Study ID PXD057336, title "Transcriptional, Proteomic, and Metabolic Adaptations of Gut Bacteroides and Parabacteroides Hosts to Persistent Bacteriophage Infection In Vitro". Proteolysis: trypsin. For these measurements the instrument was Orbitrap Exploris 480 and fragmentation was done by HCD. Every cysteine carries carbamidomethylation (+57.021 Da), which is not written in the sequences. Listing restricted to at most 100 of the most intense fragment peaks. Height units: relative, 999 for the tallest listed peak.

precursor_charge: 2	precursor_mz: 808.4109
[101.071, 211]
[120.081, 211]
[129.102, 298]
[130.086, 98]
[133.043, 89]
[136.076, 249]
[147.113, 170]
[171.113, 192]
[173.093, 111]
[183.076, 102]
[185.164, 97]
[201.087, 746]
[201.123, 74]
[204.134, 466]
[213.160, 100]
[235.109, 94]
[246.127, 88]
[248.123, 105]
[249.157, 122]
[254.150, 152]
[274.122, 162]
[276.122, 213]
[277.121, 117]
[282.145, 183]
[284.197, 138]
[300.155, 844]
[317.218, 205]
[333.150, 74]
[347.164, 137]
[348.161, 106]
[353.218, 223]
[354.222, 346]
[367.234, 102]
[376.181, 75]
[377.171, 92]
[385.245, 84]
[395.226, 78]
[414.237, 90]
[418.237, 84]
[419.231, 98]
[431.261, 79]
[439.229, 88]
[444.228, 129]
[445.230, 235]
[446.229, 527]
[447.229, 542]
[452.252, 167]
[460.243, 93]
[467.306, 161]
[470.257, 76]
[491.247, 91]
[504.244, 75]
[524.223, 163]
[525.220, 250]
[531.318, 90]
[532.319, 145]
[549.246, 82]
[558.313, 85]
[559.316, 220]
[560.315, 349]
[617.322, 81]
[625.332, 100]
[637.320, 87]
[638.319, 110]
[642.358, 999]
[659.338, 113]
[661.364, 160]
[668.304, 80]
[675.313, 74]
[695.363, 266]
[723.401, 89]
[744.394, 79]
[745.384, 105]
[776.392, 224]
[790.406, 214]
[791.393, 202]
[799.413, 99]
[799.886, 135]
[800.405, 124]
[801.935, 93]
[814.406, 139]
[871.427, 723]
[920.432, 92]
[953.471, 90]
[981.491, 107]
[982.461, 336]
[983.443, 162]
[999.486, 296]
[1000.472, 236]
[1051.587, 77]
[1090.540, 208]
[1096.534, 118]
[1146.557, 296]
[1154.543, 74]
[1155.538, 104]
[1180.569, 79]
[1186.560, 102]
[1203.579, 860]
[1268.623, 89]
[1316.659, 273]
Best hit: EAVLGFQGGDPNNIGK (very high, 99%)
Mods: none; Mass error: +4.4 ppm; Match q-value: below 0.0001; Observed mass: 1614.807 Da; Order not fixed by the main ion series: E1-A2, G9-D10, P11-N12
Peaks accounted for: 642.36: y6, 1203.58: y12, 300.16: b3, 201.09: b2, 871.43: y9, 204.13: y2, 982.46: y10-NH3, 129.10: y1-H2O, 999.49: y10, 1146.56: y11, 1316.66: y13, 101.07: Q immonium, 120.08: F immonium, 317.22: y3, 171.11: internal AV, 282.15: b3-H2O, 147.11: y1, 452.25: b5-H2O, 814.41: y8, 284.20: internal AVL, 173.09: a2, 745.38: b7, 183.08: b2-H2O, 625.33: y6-NH3, 213.16: internal VL, 130.09: y1-NH3, 185.16: internal VL-CO, 414.24: y4-NH3, 439.23: internal PNNI, 431.26: y4, 395.23: b4-H2O, 470.26: b5